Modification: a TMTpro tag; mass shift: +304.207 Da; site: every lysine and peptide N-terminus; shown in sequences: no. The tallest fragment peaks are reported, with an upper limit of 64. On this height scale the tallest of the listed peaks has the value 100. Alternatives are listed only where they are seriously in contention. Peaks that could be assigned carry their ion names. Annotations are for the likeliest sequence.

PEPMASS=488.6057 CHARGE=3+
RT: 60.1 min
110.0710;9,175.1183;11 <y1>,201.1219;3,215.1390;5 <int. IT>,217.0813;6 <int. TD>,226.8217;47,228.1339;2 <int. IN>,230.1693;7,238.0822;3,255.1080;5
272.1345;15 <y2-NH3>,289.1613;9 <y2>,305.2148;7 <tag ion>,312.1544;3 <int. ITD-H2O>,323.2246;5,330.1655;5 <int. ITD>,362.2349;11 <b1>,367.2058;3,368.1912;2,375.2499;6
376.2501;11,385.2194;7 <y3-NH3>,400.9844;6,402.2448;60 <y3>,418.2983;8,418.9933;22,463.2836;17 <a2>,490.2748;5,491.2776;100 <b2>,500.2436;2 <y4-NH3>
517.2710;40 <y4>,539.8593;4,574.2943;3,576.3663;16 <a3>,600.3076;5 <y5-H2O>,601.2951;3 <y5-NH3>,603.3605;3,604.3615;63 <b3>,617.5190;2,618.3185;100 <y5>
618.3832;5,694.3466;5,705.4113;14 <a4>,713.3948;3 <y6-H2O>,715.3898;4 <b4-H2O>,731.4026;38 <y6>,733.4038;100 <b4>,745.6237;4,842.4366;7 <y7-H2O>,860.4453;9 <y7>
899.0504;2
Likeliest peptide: GELEITDINR 90% or GELEITDLNR 5%
I/L variants: identical fragment masses.
Molecular formula: C56[13C]7H107N15[15N]2O22 | Precursor mass error: +0.0 ppm | Neutral mass: 1462.795 Da | Stretches of unproven order: none

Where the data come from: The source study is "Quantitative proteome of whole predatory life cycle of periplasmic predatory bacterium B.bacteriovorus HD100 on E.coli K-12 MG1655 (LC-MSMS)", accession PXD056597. The sample originates from Bdellovibrio bacteriovorus HD100. The sample: strain: HD100 and K-12 MG1655; material: cell pellet; genotype: wild type; medium: Ca/HEPES buffer. The digest was prepared with trypsin. Acquired on Orbitrap Fusion Lumos.